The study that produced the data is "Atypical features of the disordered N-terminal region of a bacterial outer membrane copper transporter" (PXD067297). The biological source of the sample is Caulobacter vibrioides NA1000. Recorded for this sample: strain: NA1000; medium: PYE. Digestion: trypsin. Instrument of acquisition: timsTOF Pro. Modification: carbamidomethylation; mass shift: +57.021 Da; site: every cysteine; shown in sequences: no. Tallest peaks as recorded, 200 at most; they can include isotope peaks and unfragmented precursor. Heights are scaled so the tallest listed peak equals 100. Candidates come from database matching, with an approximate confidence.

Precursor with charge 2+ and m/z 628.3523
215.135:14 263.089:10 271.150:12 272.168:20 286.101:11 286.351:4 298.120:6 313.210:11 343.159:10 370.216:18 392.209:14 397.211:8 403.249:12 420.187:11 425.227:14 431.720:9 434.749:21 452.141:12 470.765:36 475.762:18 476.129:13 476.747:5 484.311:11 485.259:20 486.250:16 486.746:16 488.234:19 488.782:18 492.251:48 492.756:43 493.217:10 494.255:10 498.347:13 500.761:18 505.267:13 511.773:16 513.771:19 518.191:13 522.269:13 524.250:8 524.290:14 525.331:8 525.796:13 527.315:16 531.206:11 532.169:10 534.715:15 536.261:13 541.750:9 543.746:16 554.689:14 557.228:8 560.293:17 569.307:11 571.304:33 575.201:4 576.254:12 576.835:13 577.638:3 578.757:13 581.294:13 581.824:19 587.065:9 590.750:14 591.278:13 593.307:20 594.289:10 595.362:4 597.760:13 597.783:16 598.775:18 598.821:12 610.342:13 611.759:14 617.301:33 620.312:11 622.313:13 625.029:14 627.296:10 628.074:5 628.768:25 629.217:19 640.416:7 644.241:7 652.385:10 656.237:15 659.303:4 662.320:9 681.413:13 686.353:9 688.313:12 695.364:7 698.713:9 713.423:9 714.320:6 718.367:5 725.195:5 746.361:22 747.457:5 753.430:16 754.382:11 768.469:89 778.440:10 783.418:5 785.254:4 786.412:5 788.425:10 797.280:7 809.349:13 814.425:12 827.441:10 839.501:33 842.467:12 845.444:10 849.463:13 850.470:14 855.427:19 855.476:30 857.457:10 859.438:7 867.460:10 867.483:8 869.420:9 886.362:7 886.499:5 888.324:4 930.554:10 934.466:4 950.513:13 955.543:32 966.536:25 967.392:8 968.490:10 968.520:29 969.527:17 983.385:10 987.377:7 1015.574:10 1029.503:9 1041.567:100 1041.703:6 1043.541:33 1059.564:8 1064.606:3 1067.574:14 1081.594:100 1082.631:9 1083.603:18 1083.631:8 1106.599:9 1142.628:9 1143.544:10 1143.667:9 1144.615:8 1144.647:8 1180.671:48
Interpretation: ITSDAQRPVLVG
Estimated probability: 0.99
Mods: none; Chemical formula: C54H94N16O18; Calculated monoisotopic mass: 1254.6932 Da; Error: -2.5 ppm; Matched intensity: 23%; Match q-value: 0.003; From protein: TonB-dependent receptor (CCNA_03249, A0A0H3CBW4); Position in protein: 720-731
Ion assignments: 215.135 -> b2, 475.762 -> b9-H2O++, 484.311 -> y5, 488.234 -> b5, 581.824 -> b11-H2O++, 640.416 -> y6, 754.382 -> b7-H2O, 768.469 -> y7, 839.501 -> y8, 950.513 -> b9-H2O, 968.520 -> b9, 969.527 -> b9 isotope, 1041.567 -> y10, 1081.594 -> b10, 1142.628 -> y11, 1180.671 -> b11